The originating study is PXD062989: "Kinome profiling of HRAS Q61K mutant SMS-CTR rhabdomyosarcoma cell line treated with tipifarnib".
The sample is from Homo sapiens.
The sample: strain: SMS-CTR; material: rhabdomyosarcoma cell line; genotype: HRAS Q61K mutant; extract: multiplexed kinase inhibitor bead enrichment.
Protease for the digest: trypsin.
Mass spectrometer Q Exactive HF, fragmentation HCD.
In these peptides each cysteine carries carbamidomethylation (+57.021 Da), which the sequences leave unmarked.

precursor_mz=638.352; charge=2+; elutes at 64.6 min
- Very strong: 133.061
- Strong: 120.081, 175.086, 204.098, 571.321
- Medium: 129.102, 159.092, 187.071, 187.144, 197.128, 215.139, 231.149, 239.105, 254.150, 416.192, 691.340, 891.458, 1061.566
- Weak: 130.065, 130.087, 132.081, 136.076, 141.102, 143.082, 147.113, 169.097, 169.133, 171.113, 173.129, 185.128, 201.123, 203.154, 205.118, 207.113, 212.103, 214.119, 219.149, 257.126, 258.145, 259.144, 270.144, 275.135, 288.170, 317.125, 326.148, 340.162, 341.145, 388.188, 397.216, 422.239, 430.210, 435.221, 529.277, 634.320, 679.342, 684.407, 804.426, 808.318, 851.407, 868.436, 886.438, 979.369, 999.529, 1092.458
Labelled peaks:
mz,ion
147.113,y1+ +K
422.239,y3+ +FQ
634.320,y5+ +PD
691.340,y6+ +G
804.426,y7+ +I
891.458,y8+ +S
1061.566,y10+ +GL
215.139,b2+ +LT
129.102,y1-H2O+
130.087,y1-NH3+
258.145,y2-NH3+
197.128,b2-H2O+
254.150,b3-H2O+
187.144,a2+
120.081,imm F
Proposed sequence: LTGLSIGPDFQK
Conf.: confident, 99%
Close rivals: none found
Chemical formula: C58H94N14O18 | Share of listed intensity explained: 25% | Cleavages seen: 7 of 11 | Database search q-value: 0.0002 | Organism: Homo sapiens